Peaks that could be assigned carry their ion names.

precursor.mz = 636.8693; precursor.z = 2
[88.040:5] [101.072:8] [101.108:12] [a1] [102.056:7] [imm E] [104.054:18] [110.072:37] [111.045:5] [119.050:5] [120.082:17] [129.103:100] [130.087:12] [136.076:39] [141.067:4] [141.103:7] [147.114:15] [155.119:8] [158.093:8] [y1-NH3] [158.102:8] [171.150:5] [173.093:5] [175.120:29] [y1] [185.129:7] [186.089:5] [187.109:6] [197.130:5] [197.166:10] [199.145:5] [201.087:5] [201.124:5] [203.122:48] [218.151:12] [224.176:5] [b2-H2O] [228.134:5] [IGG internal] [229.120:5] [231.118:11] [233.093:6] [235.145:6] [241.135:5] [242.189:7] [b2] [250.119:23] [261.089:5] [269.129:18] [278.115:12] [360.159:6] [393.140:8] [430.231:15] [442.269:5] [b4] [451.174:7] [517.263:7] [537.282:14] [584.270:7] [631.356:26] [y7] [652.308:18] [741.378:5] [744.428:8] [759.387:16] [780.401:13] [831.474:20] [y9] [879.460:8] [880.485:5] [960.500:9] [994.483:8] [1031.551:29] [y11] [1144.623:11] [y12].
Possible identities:
- KLAESIGGGVSVR (confident)
Chemical formula: C54H97N17O18
Monoisotopic mass: 1271.7197 Da
Error: +3.4 ppm
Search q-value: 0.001
Measured neutral mass: 1271.724 Da

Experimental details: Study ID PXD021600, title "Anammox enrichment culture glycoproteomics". Species in the dataset: Candidatus Kuenenia stuttgartensis and Candidatus Brocadia sapporoensis. Digestion enzyme: trypsin. The fragmentation method was HCD, and the measurements were made on Q Exactive.